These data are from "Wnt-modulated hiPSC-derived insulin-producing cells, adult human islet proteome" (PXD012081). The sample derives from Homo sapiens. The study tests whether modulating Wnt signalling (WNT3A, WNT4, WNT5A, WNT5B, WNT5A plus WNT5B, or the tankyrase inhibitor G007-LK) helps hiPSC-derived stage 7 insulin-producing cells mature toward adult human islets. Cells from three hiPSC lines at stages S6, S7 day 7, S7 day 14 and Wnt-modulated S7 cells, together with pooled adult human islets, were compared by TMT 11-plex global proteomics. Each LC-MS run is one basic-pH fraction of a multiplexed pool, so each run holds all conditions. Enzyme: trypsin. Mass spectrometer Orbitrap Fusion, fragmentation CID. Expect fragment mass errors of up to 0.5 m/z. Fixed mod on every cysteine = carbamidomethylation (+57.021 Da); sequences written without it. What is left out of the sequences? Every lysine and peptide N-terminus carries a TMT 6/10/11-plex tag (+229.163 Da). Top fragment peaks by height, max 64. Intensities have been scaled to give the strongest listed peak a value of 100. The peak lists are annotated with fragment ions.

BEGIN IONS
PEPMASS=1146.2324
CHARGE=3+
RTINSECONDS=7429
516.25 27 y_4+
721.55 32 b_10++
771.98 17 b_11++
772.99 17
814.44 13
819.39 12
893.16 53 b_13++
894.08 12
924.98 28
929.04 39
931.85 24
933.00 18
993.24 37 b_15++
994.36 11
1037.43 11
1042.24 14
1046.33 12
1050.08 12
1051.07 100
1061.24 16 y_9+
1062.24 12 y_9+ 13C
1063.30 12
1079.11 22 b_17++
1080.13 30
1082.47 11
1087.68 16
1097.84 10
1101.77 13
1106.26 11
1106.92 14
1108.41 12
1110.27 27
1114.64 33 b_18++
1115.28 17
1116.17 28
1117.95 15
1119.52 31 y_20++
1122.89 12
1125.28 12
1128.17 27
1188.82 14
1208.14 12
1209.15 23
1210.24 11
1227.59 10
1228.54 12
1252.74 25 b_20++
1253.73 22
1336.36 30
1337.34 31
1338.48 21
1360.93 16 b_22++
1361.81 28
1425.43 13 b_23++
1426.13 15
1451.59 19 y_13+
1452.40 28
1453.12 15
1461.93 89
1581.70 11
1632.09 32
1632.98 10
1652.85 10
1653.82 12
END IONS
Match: IKGSSPGIQDTLEAEDGAFETDEAPEDR picked at isotope +1
Estimated confidence: 0.85
Modified residues: only the fixed ones; Formula: C140[13C]8H233N35[15N]2O56; Theoretical neutral mass: 3434.6731 Da; Matched intensity: 26%; Neutral mass: 3435.675 Da (M+1 peak); Order not shown by the fragments: I1-I8, Q9-D10, L12-E13, A14-E15, D16-G17, T21-D22, P25-R28